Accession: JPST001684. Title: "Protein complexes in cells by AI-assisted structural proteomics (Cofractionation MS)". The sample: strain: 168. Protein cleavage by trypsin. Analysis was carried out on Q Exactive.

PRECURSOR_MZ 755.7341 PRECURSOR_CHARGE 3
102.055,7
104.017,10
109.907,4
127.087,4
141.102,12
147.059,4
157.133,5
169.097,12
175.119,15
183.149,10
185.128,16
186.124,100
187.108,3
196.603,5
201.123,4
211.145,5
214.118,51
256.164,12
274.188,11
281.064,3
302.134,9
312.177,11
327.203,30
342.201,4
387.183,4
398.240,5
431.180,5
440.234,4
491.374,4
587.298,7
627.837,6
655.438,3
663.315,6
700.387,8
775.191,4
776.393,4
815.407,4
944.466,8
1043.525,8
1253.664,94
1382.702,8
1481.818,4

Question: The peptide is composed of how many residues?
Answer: 20 residues long.

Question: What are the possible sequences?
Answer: NVLAALSDVEPLVEDLFQHR
Confidence: very strong, 99%

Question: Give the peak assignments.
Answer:
- Imm-E, 102.055
- int LA-CO, 157.133
- y1, 175.119
- int PL-CO, 183.149
- int LA, 185.128
- a2, 186.124
- int LS, 201.123
- int PL, 211.145
- b2, 214.118
- int LAA, 256.164
- int SDV, 302.134
- y2, 312.177
- b3, 327.203
- int LVE, 342.201
- b4, 398.240
- int SDVE, 431.180
- y3, 440.234
- y4, 587.298
- y5, 700.387
- y6, 815.407
- y7, 944.466
- y8, 1043.525
- y10, 1253.664
- y11, 1382.702